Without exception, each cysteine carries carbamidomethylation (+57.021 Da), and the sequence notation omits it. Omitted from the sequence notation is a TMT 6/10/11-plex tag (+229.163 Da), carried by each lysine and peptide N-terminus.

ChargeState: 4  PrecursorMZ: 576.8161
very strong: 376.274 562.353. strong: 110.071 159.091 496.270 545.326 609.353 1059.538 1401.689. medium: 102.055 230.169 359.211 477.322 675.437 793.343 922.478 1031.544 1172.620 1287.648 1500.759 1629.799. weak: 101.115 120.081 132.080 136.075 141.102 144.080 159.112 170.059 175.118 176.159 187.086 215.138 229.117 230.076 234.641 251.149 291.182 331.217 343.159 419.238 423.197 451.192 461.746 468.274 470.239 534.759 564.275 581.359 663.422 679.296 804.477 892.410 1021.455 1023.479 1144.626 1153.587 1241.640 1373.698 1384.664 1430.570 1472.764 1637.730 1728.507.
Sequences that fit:
1. EHIPSEHLN(+0.98)NVEIWK: 0.70
2. EHIPSEHLNN(+0.98)VEIWK: 0.30
Source protein: RNA-binding protein RO60 (NEMVEDRAFT_v1g199545, A7RN19); Residues: 254-268; Precursor neutral mass: 2303.235 Da
Fragment annotation for the leading candidate: 102.055 = E immonium; 110.071 = H immonium; 159.091 = W immonium; 229.117 = internal LN(+0.98); 230.076 = internal N(+0.98)N; 230.169 = whole tag; 251.149 = internal HI; 331.217 = a1; 343.159 = internal LN(+0.98)N; 359.211 = b1; 376.274 = y1; 451.192 = internal PSEH; 461.746 = b6(2+); 468.274 = a2; 496.270 = b2; 545.326 = y2-17; 562.353 = y2; 564.275 = internal PSEHL; 581.359 = a3; 609.353 = b3; 675.437 = y3; 804.477 = y4; 922.478 = b6; 1031.544 = a7; 1059.538 = b7; 1144.626 = a8; 1172.620 = b8; 1287.648 = b9; 1373.698 = a10; 1384.664 = b10-17; 1401.689 = b10; 1472.764 = a11; 1500.759 = b11; 1629.799 = b12

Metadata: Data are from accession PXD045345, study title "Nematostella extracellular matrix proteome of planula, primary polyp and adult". Source species: Nematostella vectensis. Conditions of this sample: material: decellularized mesoglea (extracellular matrix). The protease here was trypsin. Data were collected on Q Exactive.